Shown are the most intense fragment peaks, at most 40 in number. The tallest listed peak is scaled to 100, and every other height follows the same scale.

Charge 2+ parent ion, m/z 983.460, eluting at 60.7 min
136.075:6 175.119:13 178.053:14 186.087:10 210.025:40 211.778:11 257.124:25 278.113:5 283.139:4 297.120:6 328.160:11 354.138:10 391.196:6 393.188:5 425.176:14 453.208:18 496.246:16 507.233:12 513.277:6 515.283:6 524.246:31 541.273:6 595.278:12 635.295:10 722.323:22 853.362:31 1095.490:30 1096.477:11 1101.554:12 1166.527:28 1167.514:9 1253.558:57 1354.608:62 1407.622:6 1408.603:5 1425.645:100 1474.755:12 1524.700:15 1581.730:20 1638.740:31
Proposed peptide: AANAGGVATSGLEM[+15.9949]SQNSER - high, 90%
Modifications: oxidation on M14
Formula: C76H128N26O33S
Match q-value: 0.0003
Order taken from the database: A1-N3, G11-N17, S18-E19
Interpreted peaks: 175.119 (y1), 391.196 (y3), 1166.527 (y10), 1253.558 (y11), 1354.608 (y12), 1425.645 (y13), 1524.700 (y14), 1581.730 (y15), 1638.740 (y16), 257.124 (b3), 328.160 (b4), 541.273 (b7), 1407.622 (y13-18), 1408.603 (y13-17), 425.176 (b6-17), 524.246 (b7-17), 595.278 (b8-17), 513.277 (a7), 186.087 (int. AN)

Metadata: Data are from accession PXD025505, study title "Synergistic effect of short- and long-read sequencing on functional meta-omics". Sample details: organism: human gut metagenome; material: feces; clinical group: healthy; extract: protein fraction from sequential DNA/RNA/protein extraction, in-gel tryptic digest. The peptides come from proteins digested with trypsin. Acquired on Q Exactive HF.